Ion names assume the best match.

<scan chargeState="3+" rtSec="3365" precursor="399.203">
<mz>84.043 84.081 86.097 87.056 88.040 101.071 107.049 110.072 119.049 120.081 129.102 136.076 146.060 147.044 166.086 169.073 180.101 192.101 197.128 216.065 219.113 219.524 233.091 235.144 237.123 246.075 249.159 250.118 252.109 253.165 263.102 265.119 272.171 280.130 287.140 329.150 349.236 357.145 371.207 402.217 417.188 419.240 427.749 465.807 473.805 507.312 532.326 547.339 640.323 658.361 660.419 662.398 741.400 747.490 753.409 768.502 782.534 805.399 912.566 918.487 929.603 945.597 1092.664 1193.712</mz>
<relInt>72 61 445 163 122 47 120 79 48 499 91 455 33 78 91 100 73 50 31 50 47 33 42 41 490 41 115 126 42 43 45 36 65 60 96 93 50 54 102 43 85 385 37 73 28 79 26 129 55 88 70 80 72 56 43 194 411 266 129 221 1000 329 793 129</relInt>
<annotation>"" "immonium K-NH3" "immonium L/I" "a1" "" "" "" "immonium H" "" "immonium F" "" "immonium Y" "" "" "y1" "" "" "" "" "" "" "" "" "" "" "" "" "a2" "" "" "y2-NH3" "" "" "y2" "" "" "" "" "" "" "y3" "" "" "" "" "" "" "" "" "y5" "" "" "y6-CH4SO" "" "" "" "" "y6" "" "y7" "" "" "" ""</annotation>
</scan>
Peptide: NYIM[Oxidation]KIHNF (prob. 99%)
Modified residues: oxidation on M4
Backbone bonds with an ion: 6 of 8
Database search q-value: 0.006
Source protein: Activity-dependent neuroprotector homeobox protein (ADNP, Q9H2P0)
Species: Homo sapiens
Neutral mass: 1194.587 Da
Order not fixed by the main ion series: N1-Y2, K5-I6
Probably mixed in: TYLRKIPRF/3 at m/z 398.58, with b2 265.119, y3 419.240, y4 532.326, y5 660.419, b5 662.398, y7 929.603, y8 1092.664

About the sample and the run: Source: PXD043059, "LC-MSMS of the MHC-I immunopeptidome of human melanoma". The origin of the sample is Homo sapiens. The sample: extract: MHC class I immunoprecipitated peptides. No digest: the peptides were measured without adding a protease. Instrument used: orbitrap.